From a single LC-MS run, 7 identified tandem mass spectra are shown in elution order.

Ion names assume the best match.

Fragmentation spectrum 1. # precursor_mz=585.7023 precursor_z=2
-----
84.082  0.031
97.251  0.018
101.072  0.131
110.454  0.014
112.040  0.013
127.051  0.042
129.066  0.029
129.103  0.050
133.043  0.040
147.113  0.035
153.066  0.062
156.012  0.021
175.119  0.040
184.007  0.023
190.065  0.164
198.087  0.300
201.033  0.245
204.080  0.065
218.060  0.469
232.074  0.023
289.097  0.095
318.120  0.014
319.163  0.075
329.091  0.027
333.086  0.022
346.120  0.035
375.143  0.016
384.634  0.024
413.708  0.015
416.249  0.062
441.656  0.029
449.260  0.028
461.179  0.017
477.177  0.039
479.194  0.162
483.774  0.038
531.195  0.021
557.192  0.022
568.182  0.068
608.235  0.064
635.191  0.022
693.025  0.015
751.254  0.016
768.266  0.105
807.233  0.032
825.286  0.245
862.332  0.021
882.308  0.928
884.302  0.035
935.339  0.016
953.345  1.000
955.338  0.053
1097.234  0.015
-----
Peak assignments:
84.082  K-NH3 immonium
101.072  int AG-CO
129.066  int AG
129.103  y1-H2O
133.043  C(cam) immonium
147.113  y1
190.065  a2
204.080  int C[+57.0215]A-CO
218.060  b2
232.074  int C[+57.0215]A
289.097  b3
319.163  y3
333.086  int C[+57.0215]GD
346.120  b4
384.634  y6²⁺
441.656  y8²⁺
461.179  y4-H2O
477.177  y9²⁺
479.194  y4
557.192  y10²⁺
608.235  y5
768.266  y6
825.286  y7
882.308  y8
935.339  y9-H2O
953.345  y9
Candidate sequences:
1. GC[+57.0215]AGGC[+57.0215]EC[+57.0215]GDK, 0.99
Bond coverage: 9 of 10
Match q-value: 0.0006
Residues whose order the peaks leave open: G9-D10

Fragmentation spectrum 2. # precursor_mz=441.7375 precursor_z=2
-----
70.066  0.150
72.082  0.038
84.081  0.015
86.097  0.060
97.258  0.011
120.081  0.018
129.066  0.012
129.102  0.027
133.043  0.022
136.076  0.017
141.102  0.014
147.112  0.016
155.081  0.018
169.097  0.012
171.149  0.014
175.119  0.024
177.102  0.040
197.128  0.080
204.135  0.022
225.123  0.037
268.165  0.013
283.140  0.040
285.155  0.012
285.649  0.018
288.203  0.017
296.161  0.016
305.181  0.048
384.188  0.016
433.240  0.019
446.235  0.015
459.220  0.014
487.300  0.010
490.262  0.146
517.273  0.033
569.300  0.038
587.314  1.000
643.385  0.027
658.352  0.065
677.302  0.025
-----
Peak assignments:
70.066  P immonium
84.081  K-NH3 immonium
86.097  L/I immonium
129.102  y1-H2O
141.102  int AP-CO
147.112  y1
155.081  int PG
169.097  int AP
197.128  a2
204.135  y2
225.123  b2
268.165  a3
283.140  int PGQ
285.155  y6-H2O²⁺
285.649  y6-NH3²⁺
296.161  b3
305.181  y3
384.188  int PGQT
433.240  y4
490.262  y5
569.300  y6-H2O
587.314  y6
658.352  y7
Candidate sequences:
1. [-17.0265]-QIAPGQTGK, 0.99
Bond coverage: 7 of 8
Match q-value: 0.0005
Residues whose order the peaks leave open: Q1-I2

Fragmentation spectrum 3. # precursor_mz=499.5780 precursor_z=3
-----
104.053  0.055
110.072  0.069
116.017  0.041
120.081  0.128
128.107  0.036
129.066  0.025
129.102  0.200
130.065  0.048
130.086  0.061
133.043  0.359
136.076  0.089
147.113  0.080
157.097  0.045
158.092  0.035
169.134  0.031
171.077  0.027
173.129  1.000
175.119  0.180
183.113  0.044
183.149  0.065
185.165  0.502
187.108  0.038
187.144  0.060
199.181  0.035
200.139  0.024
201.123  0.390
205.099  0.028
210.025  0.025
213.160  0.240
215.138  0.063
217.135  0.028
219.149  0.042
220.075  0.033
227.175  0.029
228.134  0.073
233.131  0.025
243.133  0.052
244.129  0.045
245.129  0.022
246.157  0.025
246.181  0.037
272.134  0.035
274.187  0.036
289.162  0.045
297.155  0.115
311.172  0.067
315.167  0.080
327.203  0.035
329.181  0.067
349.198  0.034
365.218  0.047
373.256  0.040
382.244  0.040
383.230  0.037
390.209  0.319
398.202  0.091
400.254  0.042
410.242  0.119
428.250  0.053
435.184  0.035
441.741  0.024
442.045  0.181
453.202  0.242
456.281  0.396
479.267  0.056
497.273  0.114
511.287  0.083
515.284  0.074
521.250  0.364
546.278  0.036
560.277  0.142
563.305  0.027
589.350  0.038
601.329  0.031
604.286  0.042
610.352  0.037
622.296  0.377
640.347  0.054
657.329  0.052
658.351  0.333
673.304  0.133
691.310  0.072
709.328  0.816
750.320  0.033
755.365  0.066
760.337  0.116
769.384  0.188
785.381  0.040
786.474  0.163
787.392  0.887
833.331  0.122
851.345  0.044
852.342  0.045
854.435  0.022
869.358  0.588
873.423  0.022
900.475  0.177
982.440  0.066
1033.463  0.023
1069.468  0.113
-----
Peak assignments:
104.053  M immonium
129.066  int AG
129.102  int GV-CO
133.043  C(cam) immonium
157.097  int GV
158.092  y1-NH3
173.129  a2
175.119  y1
183.113  b2-H2O
187.108  int VS
201.123  b2
228.134  int VAG
244.129  int GVS
272.134  y2-NH3
289.162  y2
311.172  b4-H2O
315.167  int AGVS
327.203  int VAGV
329.181  b4
390.209  y3
400.254  a5
410.242  b5-H2O
428.250  b5
435.184  y7²⁺
497.273  b6-H2O
515.284  b6
521.250  y4
604.286  y5-H2O
610.352  b7-H2O
622.296  y5
709.328  y6
851.345  y7-H2O
852.342  y7-H2O iso1
869.358  y7
982.440  y8
1069.468  y9
Candidate sequences:
1. TVAGVSIC[+57.0215]STMTNR, 0.99
Bond coverage: 11 of 13
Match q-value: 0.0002
Residues whose order the peaks leave open: T1-V2, A3-G4

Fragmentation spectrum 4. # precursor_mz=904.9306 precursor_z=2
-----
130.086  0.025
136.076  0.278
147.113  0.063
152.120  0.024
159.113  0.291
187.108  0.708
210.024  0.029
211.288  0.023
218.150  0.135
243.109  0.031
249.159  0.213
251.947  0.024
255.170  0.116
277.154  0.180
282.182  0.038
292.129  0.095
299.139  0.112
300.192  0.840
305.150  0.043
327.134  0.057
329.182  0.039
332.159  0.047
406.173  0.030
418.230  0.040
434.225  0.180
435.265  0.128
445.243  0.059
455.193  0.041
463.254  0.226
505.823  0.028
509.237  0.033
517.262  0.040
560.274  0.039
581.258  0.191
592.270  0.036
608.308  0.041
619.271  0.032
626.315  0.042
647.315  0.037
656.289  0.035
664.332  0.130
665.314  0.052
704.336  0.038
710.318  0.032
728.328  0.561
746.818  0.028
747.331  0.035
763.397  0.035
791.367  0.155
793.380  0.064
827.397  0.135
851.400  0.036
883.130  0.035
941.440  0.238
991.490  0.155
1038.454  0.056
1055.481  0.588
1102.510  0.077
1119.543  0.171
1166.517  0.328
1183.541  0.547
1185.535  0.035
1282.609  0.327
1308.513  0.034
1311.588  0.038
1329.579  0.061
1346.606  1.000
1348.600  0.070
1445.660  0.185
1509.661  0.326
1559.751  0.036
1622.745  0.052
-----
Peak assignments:
130.086  y1-NH3
136.076  Y immonium
147.113  y1
159.113  a2
187.108  b2
218.150  y2
243.109  int QN
249.159  int LY-CO
277.154  int LY
282.182  b3-H2O
292.129  int YQ
299.139  int YY-CO
300.192  b3
327.134  int YY
329.182  y3-H2O
406.173  int YQN
434.225  y4
445.243  b4-H2O
455.193  int YYQ
463.254  b4
517.262  y5-CH4SO
560.274  y10-CH4SO²⁺
581.258  y5
592.270  y10²⁺
608.308  b5-H2O
626.315  b5
664.332  y6-CH4SO
710.318  y6-H2O
728.328  y6
746.818  y12-NH3²⁺
763.397  y7-CH4SO
827.397  y7
851.400  b7-NH3
941.440  y8
991.490  y9-CH4SO
1038.454  y9-NH3
1055.481  y9
1119.543  y10-CH4SO
1166.517  y10-NH3
1183.541  y10
1282.609  y11-CH4SO
1329.579  y11-NH3
1346.606  y11
1445.660  y12-CH4SO
1509.661  y12
1622.745  y13
Candidate sequences:
1. SVLYYQNNVFM[+15.9949]SEAK, 0.99
Bond coverage: 12 of 14
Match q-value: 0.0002
Residues whose order the peaks leave open: S1-V2, S12-E13

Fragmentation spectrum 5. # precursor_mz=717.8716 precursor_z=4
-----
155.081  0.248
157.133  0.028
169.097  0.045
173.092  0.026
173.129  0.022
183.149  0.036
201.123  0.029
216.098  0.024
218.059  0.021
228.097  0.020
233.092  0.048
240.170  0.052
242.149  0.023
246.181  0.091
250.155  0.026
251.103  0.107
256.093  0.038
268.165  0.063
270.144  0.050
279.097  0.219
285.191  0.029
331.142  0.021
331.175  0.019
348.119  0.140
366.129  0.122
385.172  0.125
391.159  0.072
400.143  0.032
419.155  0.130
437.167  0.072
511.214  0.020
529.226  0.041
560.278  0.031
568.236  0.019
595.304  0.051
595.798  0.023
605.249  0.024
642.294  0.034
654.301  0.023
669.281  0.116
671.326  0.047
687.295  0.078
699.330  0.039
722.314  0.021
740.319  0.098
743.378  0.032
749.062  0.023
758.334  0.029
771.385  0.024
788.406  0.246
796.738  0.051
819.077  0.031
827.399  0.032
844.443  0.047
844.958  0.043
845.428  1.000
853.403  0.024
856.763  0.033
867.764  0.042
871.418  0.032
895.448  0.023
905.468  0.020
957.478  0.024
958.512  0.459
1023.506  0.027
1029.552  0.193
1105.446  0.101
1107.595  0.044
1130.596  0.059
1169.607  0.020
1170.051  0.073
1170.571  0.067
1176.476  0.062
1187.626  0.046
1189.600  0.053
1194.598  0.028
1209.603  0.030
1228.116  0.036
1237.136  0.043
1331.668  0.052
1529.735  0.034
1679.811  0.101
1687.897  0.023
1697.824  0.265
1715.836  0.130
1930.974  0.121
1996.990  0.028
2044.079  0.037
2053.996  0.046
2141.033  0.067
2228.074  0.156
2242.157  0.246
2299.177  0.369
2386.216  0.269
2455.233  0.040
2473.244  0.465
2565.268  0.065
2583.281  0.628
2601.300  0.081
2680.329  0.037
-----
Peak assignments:
155.081  b2
240.170  a3
246.181  y2
250.155  b3-H2O
268.165  b3
844.443  y13²⁺
867.764  y22³⁺
871.418  y7-NH3
905.468  y23³⁺
957.478  y15-NH3²⁺
1228.116  y21-H2O²⁺
1237.136  y21²⁺
1687.897  y13
1930.974  y15
2242.157  y18
2299.177  y19
2386.216  y20
2455.233  y21-H2O
2473.244  y21
2583.281  y22-H2O
2601.300  y22
Candidate sequences:
1. GPIQSSGPTIQDYLNRPRPTWEEVK, 0.90
Bond coverage: 9 of 24
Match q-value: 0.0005
Residues whose order the peaks leave open: G1-P2, P8-I10, Q11-D12, Y13-E23, V24-K25

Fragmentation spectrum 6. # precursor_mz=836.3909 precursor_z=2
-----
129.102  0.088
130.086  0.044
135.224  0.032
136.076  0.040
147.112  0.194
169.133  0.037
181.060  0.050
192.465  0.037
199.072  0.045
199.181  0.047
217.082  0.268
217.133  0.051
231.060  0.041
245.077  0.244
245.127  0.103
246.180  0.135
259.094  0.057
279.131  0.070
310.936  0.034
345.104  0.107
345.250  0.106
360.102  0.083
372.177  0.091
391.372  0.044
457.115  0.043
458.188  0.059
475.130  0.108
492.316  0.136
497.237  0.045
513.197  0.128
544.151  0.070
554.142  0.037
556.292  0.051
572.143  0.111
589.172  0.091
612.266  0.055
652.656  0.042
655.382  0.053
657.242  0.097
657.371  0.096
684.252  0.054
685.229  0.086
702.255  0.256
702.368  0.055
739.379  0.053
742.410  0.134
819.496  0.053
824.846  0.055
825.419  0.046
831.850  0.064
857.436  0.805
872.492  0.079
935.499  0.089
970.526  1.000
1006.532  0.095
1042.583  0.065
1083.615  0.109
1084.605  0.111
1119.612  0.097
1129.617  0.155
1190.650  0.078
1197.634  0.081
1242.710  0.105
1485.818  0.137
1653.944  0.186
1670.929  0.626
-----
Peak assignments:
129.102  y1-H2O
130.086  y1-NH3
136.076  Y immonium
147.112  y1
217.082  a2
231.060  int DD
245.077  b2
246.180  y2
345.104  int DDN
345.250  y3
360.102  b3
457.115  b4-H2O
458.188  int DDNL
475.130  b4
492.316  y4
497.237  int SYFV
513.197  int DSYF
572.143  b5-NH3
589.172  b5
655.382  y5
684.252  b6-H2O
685.229  b6-NH3
702.255  b6
742.410  y6
857.436  y7
970.526  y8
1083.615  y9
1197.634  y10
Candidate sequences:
1. DEDDNLIDSYFVVK, 0.99
Bond coverage: 12 of 13
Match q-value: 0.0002
Residues whose order the peaks leave open: D1-E2

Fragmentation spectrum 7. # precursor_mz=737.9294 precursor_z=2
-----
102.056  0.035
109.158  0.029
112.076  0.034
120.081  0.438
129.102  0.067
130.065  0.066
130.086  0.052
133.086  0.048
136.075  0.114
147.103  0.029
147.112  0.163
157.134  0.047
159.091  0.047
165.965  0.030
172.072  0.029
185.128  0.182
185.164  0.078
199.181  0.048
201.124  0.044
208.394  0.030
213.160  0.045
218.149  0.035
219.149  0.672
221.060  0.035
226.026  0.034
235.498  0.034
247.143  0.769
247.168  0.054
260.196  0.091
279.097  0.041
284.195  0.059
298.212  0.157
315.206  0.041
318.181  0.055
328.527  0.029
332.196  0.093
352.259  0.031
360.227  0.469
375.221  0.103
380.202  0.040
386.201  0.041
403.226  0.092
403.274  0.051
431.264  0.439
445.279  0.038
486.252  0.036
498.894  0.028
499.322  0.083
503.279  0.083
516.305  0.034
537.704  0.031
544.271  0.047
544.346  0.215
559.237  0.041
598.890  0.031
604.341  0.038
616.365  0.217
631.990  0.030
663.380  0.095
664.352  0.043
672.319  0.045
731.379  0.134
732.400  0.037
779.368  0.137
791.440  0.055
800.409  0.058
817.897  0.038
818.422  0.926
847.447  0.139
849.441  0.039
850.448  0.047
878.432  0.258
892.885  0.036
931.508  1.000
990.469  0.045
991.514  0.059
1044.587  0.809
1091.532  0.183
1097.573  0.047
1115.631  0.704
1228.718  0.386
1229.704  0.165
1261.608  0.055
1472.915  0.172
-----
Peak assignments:
120.081  F immonium
129.102  y1-H2O
130.086  y1-NH3
147.112  y1
157.134  int LA-CO
185.128  int LA
185.164  int VL-CO
201.124  int LS
213.160  int VL
219.149  a2
247.143  b2
260.196  y2
284.195  int VLA
298.212  int LAL
360.227  b3
375.221  y3
431.264  b4
486.252  y4-NH3
503.279  y4
544.346  b5
616.365  y5
731.379  y6
800.409  y7-H2O
818.422  y7
931.508  y8
1044.587  y9
1115.631  y10
1228.718  y11
Candidate sequences:
1. FVLALLSDLQDLK, 0.99
Bond coverage: 11 of 12
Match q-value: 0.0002
Residues whose order the peaks leave open: F1-V2

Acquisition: Digested with trypsin. MS/MS acquired on Q Exactive Plus.